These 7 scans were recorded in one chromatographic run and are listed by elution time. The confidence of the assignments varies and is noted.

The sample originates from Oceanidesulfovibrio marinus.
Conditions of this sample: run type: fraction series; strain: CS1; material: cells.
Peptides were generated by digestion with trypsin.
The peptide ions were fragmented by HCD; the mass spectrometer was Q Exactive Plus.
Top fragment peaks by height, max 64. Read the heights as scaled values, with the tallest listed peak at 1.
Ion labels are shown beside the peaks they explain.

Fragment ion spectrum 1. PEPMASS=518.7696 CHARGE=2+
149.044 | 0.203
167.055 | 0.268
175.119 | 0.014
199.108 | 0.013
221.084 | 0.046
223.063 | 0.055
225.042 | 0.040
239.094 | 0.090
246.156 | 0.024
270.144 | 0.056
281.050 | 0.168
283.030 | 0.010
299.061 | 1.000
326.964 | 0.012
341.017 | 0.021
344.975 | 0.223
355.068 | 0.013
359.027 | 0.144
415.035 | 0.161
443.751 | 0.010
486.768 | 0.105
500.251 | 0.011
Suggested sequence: not identified
Precursor neutral mass: 1035.525 Da

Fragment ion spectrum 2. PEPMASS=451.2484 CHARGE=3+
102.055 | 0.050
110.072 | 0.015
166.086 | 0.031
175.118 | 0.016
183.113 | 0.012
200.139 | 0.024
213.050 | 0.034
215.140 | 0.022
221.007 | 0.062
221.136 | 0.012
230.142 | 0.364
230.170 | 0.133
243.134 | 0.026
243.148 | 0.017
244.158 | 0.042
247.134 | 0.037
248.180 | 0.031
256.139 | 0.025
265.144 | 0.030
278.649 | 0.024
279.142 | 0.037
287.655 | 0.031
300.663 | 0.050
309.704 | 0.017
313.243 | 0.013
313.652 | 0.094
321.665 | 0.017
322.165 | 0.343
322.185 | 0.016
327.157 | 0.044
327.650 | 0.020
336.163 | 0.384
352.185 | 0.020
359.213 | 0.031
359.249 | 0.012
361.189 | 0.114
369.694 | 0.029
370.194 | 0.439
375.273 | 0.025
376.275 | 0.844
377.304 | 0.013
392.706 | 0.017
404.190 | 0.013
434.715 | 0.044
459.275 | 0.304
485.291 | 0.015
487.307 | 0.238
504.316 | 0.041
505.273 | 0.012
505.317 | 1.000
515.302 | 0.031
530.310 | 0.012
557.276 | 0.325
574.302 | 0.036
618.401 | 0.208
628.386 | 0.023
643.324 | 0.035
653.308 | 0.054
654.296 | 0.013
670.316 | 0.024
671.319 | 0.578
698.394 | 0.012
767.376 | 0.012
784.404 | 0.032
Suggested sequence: not identified
Precursor neutral mass: 1350.723 Da

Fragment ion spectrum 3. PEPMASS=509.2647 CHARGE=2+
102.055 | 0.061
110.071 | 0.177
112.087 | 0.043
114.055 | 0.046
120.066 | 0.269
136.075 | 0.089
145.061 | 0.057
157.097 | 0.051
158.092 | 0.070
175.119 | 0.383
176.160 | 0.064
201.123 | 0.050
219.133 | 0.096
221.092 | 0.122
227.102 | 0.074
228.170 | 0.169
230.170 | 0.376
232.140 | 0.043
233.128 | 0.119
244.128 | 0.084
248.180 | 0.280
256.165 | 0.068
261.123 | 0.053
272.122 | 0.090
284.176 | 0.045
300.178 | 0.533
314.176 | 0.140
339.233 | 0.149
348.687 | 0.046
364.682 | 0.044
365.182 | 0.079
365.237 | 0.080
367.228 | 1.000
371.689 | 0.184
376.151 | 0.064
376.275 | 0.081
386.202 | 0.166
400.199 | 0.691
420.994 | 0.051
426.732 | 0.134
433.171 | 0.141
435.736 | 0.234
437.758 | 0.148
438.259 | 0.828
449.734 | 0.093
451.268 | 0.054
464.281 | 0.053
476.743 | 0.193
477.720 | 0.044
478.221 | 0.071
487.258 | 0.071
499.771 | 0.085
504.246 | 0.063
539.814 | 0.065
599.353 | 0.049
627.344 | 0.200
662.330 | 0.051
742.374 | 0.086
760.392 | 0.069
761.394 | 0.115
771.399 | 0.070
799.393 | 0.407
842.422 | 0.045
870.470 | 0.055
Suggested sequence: none found
Precursor neutral mass: 1016.515 Da

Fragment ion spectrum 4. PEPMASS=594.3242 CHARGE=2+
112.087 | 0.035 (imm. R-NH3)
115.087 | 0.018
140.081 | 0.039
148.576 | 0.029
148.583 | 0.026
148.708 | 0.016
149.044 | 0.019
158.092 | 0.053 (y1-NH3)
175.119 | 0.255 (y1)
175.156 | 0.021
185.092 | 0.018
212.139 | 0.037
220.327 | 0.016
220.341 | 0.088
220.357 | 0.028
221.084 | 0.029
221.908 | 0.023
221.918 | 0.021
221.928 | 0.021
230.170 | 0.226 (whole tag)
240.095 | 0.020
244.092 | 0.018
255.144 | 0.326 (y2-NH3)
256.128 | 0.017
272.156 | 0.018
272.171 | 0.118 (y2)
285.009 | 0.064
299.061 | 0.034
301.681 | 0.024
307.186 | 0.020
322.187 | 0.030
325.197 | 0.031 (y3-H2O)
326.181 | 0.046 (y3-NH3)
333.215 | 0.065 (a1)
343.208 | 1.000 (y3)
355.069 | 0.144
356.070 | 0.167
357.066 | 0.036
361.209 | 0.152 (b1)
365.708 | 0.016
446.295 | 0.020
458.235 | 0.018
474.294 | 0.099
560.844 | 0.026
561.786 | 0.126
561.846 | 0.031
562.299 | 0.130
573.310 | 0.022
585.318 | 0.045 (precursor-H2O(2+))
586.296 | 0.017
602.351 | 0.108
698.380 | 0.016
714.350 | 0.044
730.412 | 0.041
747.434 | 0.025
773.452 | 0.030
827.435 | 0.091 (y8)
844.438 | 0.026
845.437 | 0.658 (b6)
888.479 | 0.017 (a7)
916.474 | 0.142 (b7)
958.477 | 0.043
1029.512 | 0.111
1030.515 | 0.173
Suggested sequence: [+229.1629]-MPANTTAPR - 25%; else none of these - 75%
Precursor neutral mass: 1186.634 Da

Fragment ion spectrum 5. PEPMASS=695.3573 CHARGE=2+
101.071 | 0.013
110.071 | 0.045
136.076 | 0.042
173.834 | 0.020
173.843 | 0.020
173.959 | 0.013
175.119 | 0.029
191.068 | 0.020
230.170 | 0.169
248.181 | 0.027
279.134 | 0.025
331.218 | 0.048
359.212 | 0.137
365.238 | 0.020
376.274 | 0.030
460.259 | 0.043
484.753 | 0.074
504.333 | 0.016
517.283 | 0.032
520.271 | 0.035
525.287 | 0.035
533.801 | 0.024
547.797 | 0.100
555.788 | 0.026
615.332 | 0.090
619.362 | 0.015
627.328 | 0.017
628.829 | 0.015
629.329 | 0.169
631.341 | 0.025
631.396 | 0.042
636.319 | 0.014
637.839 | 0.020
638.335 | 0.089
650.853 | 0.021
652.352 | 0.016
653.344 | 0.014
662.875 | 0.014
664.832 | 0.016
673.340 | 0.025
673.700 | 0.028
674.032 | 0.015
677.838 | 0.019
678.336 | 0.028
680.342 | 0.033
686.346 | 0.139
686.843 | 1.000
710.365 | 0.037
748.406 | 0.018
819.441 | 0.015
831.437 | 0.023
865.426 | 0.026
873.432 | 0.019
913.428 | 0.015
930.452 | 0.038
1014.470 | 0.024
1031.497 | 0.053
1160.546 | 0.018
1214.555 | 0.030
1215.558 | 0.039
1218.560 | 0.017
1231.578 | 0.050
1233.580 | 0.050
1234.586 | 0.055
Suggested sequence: unknown
Precursor neutral mass: 1388.700 Da

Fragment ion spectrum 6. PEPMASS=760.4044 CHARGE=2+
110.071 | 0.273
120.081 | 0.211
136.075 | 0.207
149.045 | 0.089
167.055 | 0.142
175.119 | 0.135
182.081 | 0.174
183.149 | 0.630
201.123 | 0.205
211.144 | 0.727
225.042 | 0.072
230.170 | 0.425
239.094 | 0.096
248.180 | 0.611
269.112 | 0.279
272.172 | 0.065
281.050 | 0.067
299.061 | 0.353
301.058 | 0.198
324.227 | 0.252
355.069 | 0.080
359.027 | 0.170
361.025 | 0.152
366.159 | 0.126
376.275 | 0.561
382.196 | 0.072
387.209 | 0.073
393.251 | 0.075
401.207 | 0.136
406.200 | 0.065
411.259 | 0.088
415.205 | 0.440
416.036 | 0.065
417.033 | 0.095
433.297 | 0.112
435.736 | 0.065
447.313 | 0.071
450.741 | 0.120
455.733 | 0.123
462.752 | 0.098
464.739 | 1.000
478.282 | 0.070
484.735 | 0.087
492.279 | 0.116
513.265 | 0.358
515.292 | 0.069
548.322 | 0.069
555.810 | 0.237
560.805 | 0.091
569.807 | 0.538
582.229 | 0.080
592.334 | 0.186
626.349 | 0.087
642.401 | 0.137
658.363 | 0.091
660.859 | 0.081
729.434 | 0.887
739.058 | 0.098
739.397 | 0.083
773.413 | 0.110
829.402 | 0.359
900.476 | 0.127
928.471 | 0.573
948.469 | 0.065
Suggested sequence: no peptide assigned
Precursor neutral mass: 1518.794 Da

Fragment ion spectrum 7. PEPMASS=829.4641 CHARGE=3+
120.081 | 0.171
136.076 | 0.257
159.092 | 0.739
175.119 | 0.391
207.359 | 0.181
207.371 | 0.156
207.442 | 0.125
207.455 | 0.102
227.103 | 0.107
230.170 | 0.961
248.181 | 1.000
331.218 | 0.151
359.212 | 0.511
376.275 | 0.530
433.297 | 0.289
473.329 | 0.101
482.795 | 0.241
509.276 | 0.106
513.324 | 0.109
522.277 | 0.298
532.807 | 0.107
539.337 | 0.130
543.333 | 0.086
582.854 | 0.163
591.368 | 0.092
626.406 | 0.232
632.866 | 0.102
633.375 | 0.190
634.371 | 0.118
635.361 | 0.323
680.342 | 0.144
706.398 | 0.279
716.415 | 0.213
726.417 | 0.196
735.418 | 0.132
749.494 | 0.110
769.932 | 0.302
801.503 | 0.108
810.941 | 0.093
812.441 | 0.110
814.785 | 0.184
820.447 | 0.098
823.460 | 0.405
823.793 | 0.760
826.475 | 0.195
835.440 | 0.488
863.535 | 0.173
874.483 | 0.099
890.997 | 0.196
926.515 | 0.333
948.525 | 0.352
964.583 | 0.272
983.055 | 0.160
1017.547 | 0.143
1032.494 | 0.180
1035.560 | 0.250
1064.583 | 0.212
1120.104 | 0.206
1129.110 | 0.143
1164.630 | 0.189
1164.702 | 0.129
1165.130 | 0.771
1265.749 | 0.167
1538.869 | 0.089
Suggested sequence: unassigned
Precursor neutral mass: 2485.370 Da